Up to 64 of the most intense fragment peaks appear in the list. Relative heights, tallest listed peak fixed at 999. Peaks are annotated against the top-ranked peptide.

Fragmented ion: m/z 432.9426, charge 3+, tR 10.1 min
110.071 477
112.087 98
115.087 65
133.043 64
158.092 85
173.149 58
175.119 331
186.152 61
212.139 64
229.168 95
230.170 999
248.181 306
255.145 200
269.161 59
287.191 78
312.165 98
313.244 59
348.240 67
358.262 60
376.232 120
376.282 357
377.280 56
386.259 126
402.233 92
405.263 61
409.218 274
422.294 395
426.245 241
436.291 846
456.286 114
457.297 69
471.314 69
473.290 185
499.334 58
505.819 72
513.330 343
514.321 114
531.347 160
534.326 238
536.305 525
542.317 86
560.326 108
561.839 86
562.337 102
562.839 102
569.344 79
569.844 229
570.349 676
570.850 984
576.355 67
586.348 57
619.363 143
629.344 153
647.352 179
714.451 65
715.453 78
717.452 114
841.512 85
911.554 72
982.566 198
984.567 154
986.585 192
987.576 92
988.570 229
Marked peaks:
* 112.087 = R-NH3 immonium
* 158.092 = y(1)-NH3
* 175.119 = y(1)
* 230.170 = cleaved tag
* 255.145 = y(2)-NH3
* 287.191 = b(1)
* 312.165 = y(3)-NH3
* 358.262 = a(2)
* 386.259 = b(2)
* 409.218 = y(4)-NH3
* 426.245 = y(4)
* 436.291 = b(5)++
* 456.286 = y(7)++
* 457.297 = b(3)
* 505.819 = y(8)++
* 513.330 = b(7)++
* 514.321 = b(4)
* 911.554 = y(7)
Likeliest peptide: (tmt)-GVAGK(tmt)PGPR
Match confidence: 99%
Modified residues: a TMT 6/10/11-plex tag on the N-terminus and a TMT 6/10/11-plex tag on K5
Calculated monoisotopic mass: 1295.8079 Da
Mass error: -1.5 ppm
Bond coverage: 7 of 8
Species: Homo sapiens
Neutral mass: 1295.806 Da

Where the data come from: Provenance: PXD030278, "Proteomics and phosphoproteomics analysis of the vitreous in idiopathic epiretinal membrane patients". Species of origin: Homo sapiens. Sample details: material: vitreous humor. The peptides result from digestion with trypsin. MS instrument: Orbitrap Exploris 480 | fragmentation: HCD.